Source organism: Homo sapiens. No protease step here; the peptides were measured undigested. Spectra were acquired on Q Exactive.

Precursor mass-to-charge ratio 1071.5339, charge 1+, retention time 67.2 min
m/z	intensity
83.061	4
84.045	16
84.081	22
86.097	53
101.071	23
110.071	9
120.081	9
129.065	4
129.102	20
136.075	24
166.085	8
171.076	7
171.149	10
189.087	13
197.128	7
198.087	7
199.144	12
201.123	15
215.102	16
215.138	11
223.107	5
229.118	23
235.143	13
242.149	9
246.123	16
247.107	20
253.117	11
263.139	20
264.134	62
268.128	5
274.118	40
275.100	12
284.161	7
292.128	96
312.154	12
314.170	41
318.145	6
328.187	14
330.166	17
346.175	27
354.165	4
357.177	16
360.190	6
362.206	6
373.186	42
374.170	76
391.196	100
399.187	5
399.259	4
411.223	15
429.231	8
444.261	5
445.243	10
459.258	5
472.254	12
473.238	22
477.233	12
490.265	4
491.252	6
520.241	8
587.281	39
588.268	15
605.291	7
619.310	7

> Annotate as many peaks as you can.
{"y1 +F": 166.085, "y2 +S": 253.117, "y3 +T": 354.165, "b2 +QY": 292.128, "b3 +V": 391.196, "b4 +V": 490.265, "b5 +D": 605.291, "b4-H2O": 472.254, "b4-NH3": 473.238, "b5-H2O": 587.281, "b5-NH3": 588.268, "a1": 101.071, "a2": 264.134, "int. TS-H2O": 171.076, "int. VV-CO": 171.149, "int. TS": 189.087, "int. LT-H2O": 197.128, "int. VV": 199.144, "int. DL-CO": 201.123, "int. VD": 215.102, "int. LT": 215.138, "int. DL": 229.118, "int. YV-CO": 235.143, "int. YV": 263.139, "int. DLT-H2O": 312.154, "int. VVD": 314.170, "int. VDL": 328.187, "int. DLT": 330.166, "int. YVV": 362.206, "int. VDLT": 429.231, "int. YVVD": 477.233, "immonium Q-NH3": 84.045, "immonium L/I": 86.097, "immonium F": 120.081, "immonium Y": 136.075}

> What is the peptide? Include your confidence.
QYVVDLTSF
Confidence: very high

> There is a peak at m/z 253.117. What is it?
It is y2 at m/z 253.117: the last 2 residues (SF), charge 1+.